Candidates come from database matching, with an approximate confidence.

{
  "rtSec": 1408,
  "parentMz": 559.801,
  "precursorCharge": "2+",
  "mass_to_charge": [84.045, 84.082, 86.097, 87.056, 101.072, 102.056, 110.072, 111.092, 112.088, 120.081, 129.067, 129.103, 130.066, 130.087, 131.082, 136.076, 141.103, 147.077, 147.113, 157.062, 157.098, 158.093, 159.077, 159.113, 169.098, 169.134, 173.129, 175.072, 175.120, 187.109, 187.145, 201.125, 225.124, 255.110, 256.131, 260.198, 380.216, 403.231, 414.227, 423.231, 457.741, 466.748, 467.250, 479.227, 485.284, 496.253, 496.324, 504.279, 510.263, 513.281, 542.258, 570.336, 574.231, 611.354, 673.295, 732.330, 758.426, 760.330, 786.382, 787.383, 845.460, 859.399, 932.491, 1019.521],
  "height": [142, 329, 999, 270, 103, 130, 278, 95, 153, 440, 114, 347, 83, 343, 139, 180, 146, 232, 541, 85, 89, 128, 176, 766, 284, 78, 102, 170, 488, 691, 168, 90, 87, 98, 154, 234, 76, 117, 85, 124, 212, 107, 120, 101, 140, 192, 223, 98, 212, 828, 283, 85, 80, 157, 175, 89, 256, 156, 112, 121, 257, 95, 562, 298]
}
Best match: VSSSFDHVIK (almost certain, 99%)
PTMs: none
Chemical formula: C50H79N13O16
Monoisotopic mass: 1117.5768 Da
Cleavages seen: 9 of 9
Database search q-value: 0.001
Observed mass: 1117.587 Da
Residues whose order the peaks leave open: none
Explained peaks: y1 at 147.11, y2 at 260.20, y4 at 496.32, y5 at 611.35, y6 at 758.43, y7 at 845.46, y7²⁺ at 423.23, y8 at 932.49, y8²⁺ at 466.75, y9 at 1019.52, y9²⁺ at 510.26, b2 at 187.11, b7 at 760.33, b8 at 859.40, y1-H2O at 129.10, y1-NH3 at 130.09, y7-H2O²⁺ at 414.23, y8-H2O²⁺ at 457.74, b2-H2O at 169.10, b3-H2O at 256.13, a2 at 159.11, a7 at 732.33, internal-SS-CO at 147.08, internal-SS-H2O at 157.06, internal-SS at 175.07, imm K-NH3 at 84.08, imm L/I at 86.10, imm H at 110.07, imm F at 120.08, y8²⁺ iso1 at 467.25

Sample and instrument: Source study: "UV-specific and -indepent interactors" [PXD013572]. The analysed material came from Homo sapiens. Sample details: strain: U2OS Flp-In/T-REx; material: cells, chromatin-enriched fraction; treatment: UV-C irradiation; dose: 20 J/m2; time: 1 h after UV; medium: DMEM with 10% fetal bovine serum. Protein digestion was performed with trypsin. Instrument and fragmentation method: Q Exactive, HCD.